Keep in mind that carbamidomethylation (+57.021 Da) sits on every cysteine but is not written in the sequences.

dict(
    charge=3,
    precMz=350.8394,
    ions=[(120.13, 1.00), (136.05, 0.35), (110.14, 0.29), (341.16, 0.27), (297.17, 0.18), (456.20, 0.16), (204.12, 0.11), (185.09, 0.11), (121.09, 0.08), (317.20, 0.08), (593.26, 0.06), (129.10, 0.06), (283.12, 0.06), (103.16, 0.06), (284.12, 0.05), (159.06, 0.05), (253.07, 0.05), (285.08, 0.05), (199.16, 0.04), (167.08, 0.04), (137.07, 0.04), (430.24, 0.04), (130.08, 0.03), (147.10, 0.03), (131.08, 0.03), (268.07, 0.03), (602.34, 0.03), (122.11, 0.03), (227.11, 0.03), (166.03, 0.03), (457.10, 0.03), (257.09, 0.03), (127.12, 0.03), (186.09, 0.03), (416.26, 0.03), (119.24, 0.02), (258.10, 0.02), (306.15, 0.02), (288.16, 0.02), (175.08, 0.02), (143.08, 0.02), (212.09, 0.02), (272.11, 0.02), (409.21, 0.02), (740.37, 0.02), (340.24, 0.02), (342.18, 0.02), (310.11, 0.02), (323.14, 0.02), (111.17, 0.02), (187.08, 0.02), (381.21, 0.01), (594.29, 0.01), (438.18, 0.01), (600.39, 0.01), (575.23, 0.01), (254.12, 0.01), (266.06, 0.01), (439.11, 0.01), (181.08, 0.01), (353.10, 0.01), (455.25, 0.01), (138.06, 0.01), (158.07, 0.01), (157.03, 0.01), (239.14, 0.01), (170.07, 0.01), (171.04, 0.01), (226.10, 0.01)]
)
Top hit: FYFHDGVR(+10.01) (almost certain)
Intensity explained: 63% | Cleavages seen: 4 of 7 | Protein: Importin-5 (IPO5, O00410) | Location: 713-720 | Protein's organism: Homo sapiens | Residues the ladder does not order: F1-F3, G6-V7
Matched peaks: immonium H (110.14) | immonium F (120.13) | immonium Y (136.05) | y(1)-H2O (167.08) | y(1) (185.09) | a(2) (283.12) | y(5)^2+ (297.17) | y(3) (341.16) | a(3) (430.24) | y(4) (456.20) | y(4) M+1 (457.10) | y(5) (593.26) | y(5) M+1 (594.29)

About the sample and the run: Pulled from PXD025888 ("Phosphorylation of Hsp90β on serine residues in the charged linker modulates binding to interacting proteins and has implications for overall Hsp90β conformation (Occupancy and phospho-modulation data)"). Sample species: Homo sapiens. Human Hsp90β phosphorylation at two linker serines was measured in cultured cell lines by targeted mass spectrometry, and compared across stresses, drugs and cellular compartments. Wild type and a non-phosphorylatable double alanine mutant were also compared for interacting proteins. MS used: Orbitrap Fusion. The fragment scans are low resolution (about ±0.5 m/z).